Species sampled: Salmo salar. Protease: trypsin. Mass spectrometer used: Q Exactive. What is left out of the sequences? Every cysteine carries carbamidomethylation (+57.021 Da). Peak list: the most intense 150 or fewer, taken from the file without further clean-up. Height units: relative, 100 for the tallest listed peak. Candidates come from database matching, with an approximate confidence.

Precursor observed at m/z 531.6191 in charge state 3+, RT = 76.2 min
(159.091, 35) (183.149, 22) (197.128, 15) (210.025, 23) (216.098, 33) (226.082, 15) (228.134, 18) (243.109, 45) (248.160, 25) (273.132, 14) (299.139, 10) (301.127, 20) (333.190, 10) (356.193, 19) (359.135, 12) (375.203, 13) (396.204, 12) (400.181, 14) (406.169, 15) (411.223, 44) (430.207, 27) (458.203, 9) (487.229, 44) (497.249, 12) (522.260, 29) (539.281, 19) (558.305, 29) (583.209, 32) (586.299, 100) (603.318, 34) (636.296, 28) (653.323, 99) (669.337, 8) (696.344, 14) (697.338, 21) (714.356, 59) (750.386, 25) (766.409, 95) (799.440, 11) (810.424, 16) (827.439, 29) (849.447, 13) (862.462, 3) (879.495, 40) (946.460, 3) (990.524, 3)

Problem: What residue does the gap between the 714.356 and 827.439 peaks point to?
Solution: A residue mass of 113.084, that of leucine or isoleucine (L/I), matches the observed gap of 113.083.

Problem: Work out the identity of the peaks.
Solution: y2 +TK 248.160, y3 +Y 411.223, y4 +Q 539.281, y5 +N 653.323, y6 +L 766.409, y7 +I 879.495, b3 +KWD 430.207, b4 +G 487.229, b5 +V 586.299, b6 +Q 714.356, b7 +I 827.439, y4-NH3 522.260, y5-NH3 636.296, y7-NH3 862.462, y8-NH3 990.524, b6-H2O 696.344, a5 558.305, a7 799.440, int(VQ) 228.134, int(NQ) 243.109, int(LNQ) 356.193, int(WDG) 359.135, int(DGVQ) 400.181, int(NQY) 406.169, int(WDGV) 458.203, Imm-W 159.091

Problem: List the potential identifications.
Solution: KWDGVQILNQYTK (99%)

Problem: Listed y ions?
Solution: y2, y3, y4, y5, y6 and y7.